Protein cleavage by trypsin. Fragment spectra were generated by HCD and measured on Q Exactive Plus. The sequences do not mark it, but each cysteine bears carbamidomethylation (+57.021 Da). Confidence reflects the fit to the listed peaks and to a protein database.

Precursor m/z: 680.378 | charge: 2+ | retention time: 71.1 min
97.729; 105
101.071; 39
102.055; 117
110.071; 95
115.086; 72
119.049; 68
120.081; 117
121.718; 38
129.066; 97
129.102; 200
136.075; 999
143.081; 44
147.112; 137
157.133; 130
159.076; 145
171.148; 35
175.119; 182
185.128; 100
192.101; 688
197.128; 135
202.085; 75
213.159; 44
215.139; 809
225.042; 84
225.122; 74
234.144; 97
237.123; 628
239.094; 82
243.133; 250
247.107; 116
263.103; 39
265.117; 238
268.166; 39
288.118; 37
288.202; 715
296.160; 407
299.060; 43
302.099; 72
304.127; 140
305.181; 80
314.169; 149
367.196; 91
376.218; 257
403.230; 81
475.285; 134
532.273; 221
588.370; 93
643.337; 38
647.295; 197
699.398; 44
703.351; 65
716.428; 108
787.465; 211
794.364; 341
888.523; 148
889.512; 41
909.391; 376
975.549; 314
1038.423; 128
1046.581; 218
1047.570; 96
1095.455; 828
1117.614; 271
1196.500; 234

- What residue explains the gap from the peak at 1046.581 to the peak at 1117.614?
  Gap: 71.033 | Match: alanine (A) | Residue mass: 71.037

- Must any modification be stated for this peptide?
  Nope.

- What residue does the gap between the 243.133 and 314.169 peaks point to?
  The match is alanine (A): gap 71.036, residue mass 71.037.

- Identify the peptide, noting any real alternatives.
  EIAASTAQLVAASK (0.99)

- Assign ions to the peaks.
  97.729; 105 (n/a)
101.071; 39 (immonium Q)
102.055; 117 (a1)
110.071; 95 (n/a)
115.086; 72 (n/a)
119.049; 68 (n/a)
120.081; 117 (n/a)
121.718; 38 (n/a)
129.066; 97 (n/a)
129.102; 200 (y1-H2O)
136.075; 999 (n/a)
143.081; 44 (n/a)
147.112; 137 (y1)
157.133; 130 (n/a)
159.076; 145 (n/a)
171.148; 35 (n/a)
175.119; 182 (n/a)
185.128; 100 (n/a)
192.101; 688 (n/a)
197.128; 135 (n/a)
202.085; 75 (n/a)
213.159; 44 (n/a)
215.139; 809 (a2)
225.042; 84 (n/a)
225.122; 74 (b2-H2O)
234.144; 97 (y2)
237.123; 628 (n/a)
239.094; 82 (n/a)
243.133; 250 (b2)
247.107; 116 (n/a)
263.103; 39 (n/a)
265.117; 238 (n/a)
268.166; 39 (n/a)
288.118; 37 (n/a)
288.202; 715 (n/a)
296.160; 407 (b3-H2O)
299.060; 43 (n/a)
302.099; 72 (n/a)
304.127; 140 (n/a)
305.181; 80 (y3)
314.169; 149 (b3)
367.196; 91 (b4-H2O)
376.218; 257 (y4)
403.230; 81 (n/a)
475.285; 134 (y5)
532.273; 221 (n/a)
588.370; 93 (y6)
643.337; 38 (n/a)
647.295; 197 (n/a)
699.398; 44 (y7-NH3)
703.351; 65 (n/a)
716.428; 108 (y7)
787.465; 211 (y8)
794.364; 341 (n/a)
888.523; 148 (n/a)
889.512; 41 (n/a)
909.391; 376 (n/a)
975.549; 314 (y10)
1038.423; 128 (n/a)
1046.581; 218 (y11)
1047.570; 96 (n/a)
1095.455; 828 (n/a)
1117.614; 271 (y12)
1196.500; 234 (n/a)
Another precursor seems to contribute: YTGEDFDEDLR (2+, m/z 680.29): y1 at 175.12, b2 at 265.12, y2 at 288.20, y3 at 403.23, y4 at 532.27, y5 at 647.30, y6 at 794.36, y7 at 909.39, y9 at 1095.46, y10 at 1196.50